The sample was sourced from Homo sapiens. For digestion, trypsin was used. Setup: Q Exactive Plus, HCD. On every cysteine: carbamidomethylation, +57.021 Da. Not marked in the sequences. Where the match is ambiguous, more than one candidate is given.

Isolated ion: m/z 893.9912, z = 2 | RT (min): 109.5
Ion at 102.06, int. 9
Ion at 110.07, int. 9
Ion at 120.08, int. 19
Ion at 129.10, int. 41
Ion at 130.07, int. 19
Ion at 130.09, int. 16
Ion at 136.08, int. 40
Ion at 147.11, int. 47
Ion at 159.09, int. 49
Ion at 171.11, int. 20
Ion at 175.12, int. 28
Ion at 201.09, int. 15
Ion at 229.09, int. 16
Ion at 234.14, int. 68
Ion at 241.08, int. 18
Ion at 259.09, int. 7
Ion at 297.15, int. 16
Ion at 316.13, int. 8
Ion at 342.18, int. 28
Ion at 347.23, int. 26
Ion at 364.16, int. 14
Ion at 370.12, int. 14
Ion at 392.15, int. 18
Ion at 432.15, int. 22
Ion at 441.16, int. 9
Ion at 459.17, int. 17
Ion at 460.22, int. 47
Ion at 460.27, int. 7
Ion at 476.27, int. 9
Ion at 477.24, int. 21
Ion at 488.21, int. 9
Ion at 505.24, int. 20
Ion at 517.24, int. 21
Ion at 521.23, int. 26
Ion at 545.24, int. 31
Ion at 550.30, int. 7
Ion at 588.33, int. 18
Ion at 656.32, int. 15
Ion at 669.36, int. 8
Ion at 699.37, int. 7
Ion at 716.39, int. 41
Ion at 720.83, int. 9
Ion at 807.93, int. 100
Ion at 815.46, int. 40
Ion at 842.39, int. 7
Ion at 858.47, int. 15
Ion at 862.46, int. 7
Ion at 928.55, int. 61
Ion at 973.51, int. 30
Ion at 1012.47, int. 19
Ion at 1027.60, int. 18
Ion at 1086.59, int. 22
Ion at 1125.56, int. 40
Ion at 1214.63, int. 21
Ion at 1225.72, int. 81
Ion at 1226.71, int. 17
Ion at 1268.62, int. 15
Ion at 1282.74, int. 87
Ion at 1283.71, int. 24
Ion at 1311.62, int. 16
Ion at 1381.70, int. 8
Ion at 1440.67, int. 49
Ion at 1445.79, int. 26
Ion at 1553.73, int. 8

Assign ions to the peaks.
y1: 147.11
y4: 460.27
y5: 588.33
y6: 716.39
y7: 815.46
y8: 928.55
y9: 1027.60
y11: 1225.72
y12: 1282.74
y13: 1445.79
b2: 171.11
b4: 342.18
b5: 505.24
y1-H2O: 129.10
y1-NH3: 130.09
y6-NH3: 699.37
b5-NH3: 488.21
b6-NH3: 545.24
b9-NH3: 842.39
a5: 477.24
internal GGN: 229.09
internal GGNY: 392.15
imm. E: 102.06
imm. Y: 136.08

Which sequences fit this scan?
LGGNYGPTVLVQQEALK (0.99)
Probable second peptide in the scan: GDARPAEIDSLWEISK, 2+, precursor 893.95. Ions: y2 234.14, y3 347.23, y4 476.27, y7 862.46, b10 1012.47, b11 1125.56, b13 1440.67